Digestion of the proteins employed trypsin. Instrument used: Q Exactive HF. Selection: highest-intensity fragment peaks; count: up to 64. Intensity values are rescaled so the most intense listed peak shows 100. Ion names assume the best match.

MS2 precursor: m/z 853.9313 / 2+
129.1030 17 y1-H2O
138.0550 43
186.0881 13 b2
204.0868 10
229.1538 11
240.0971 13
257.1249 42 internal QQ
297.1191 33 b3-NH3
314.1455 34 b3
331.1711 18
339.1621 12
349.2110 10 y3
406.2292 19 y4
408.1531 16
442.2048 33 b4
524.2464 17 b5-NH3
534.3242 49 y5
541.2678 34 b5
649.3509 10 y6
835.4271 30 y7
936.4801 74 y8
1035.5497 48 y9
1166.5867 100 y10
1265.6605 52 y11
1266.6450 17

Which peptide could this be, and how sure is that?
ANQQVMVTWDKGTTK, very strong, 99%

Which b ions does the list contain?
b2, b3, b4 and b5.

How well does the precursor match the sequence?
Against the calculated m/z of 853.9302, the error is +1.3 ppm.

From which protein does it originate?
MIB/HERC2 domain-containing protein (DPMN_077952, A0A9D3YQA5), residues 348 to 362.